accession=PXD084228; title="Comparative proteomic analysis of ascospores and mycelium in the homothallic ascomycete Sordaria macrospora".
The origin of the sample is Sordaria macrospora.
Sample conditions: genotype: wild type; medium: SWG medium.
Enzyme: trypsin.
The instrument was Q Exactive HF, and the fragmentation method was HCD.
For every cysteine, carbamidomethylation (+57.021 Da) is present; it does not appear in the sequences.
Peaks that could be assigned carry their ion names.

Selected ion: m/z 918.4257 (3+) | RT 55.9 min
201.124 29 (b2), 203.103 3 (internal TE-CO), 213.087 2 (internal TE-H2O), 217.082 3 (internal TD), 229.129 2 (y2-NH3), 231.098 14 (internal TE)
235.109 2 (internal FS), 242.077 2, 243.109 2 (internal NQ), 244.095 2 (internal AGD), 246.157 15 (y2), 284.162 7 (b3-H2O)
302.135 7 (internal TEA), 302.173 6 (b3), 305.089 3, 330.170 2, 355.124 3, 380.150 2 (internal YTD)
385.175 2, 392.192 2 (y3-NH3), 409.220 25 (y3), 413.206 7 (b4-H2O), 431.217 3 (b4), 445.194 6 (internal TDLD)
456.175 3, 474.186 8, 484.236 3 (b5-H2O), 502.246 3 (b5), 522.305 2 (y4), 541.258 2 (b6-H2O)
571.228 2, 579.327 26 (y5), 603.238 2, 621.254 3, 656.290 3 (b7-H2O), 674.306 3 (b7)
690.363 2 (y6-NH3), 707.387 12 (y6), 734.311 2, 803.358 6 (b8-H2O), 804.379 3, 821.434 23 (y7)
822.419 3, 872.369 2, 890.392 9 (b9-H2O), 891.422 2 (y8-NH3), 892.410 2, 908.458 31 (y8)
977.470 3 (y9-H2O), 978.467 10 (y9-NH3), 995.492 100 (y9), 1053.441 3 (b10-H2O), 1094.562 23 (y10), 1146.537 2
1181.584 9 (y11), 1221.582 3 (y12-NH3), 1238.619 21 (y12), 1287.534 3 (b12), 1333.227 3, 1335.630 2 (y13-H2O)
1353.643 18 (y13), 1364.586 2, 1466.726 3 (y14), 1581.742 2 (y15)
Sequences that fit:
* TVTEAGDFSYTDLDGSVSSNQGLYAR (confidence 0.99)
Elemental formula: C117H177N31O46
Mass error: +3.2 ppm
Share of listed intensity explained: 90%
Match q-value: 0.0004
Order taken from the database: T1-V2, G6-D7, F8-T11, A25-R26